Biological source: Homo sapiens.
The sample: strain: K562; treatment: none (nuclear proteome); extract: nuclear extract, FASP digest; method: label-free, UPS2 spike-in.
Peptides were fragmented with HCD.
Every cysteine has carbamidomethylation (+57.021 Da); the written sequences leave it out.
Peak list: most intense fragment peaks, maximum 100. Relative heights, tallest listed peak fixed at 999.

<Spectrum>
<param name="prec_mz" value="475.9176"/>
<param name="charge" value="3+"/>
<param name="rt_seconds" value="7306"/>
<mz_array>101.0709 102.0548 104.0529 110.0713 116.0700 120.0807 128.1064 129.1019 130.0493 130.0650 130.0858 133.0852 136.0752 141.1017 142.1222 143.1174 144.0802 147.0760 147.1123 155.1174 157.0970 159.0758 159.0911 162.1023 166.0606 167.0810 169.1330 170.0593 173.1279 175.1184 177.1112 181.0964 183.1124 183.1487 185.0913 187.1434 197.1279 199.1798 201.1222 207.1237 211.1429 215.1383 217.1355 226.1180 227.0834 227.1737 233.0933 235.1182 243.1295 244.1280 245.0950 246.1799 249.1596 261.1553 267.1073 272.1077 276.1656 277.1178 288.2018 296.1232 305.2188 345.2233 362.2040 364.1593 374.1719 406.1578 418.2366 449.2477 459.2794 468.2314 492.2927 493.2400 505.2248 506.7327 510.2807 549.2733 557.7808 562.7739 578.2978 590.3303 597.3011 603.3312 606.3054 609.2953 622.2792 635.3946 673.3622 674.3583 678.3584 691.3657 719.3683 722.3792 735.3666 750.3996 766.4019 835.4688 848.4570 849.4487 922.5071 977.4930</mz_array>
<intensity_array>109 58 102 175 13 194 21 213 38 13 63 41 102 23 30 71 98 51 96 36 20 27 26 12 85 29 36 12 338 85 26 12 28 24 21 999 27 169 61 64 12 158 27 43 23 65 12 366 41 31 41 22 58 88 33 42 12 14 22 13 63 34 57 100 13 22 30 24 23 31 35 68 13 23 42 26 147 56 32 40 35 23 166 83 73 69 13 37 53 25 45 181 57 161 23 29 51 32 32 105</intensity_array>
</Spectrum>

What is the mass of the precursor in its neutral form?
1424.731 Da; that is (m/z − 1.00728) times 3.

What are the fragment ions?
{"102.0548": "imm E", "104.0529": "imm M", "110.0713": "imm H", "129.1019": "y1-H2O", "130.0858": "y1-NH3", "147.1123": "y1", "187.1434": "a2", "197.1279": "b2-H2O", "215.1383": "b2", "244.1280": "y2-NH3", "261.1553": "y2", "362.2040": "y3", "364.1593": "PHE internal", "374.1719": "LEM internal", "449.2477": "b4", "493.2400": "y4", "549.2733": "y9-NH3^2", "557.7808": "y9^2", "578.2978": "b5", "590.3303": "PHEIL internal", "597.3011": "y10-H2O^2", "606.3054": "y10^2", "622.2792": "y5", "673.3622": "b6-H2O", "691.3657": "b6", "719.3683": "PHEILE internal", "735.3666": "y6", "848.4570": "y7", "977.4930": "y8"}

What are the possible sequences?
TLPHEILEMTNK
Conf.: 0.99
Other possibilities: none

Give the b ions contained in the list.
b2, b4, b5 and b6.

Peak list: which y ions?
y1, y2, y3, y4, y5, y6, y7, y8, y9 and y10.